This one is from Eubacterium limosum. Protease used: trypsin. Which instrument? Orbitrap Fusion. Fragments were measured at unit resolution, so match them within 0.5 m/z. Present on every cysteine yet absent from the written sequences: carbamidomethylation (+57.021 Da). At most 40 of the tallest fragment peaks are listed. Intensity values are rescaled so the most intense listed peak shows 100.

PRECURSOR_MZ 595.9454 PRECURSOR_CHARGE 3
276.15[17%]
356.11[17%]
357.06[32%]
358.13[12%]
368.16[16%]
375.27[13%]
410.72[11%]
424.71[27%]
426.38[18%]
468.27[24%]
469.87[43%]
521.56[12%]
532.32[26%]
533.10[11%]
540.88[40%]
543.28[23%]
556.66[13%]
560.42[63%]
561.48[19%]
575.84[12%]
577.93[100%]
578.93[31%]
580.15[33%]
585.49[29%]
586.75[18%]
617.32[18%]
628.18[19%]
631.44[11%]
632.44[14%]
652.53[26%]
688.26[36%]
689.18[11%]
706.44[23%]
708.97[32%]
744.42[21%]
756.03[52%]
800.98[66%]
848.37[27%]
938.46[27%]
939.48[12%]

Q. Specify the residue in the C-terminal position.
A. Lysine (K)

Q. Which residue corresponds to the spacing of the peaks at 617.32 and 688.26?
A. A residue mass of 71.04, that of alanine (A), matches the observed gap of 70.94.

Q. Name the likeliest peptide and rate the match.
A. MWENMGVSYAELVEK
Estimated probability: 0.99

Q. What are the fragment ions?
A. 276.15 y2, 375.27 y3, 424.71 b7^2, 426.38 y7^2, 468.27 b8^2, 469.87 y8^2, 540.88 b9-H2O^2, 543.28 b4-H2O, 585.49 b10^2, 617.32 y5, 688.26 y6, 689.18 y6+i, 706.44 b12^2, 756.03 b13^2, 848.37 b7, 938.46 y8, 939.48 y8+i

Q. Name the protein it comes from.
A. D-alanine--D-alanine ligase (ddl, A0A6N2Z8H5), residues 484 to 498.

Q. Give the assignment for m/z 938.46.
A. That's y8 at m/z 938.46, in other words the last 8 residues (SYAELVEK), charge 1+.

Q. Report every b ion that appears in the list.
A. b7, b8, b10, b12 and b13.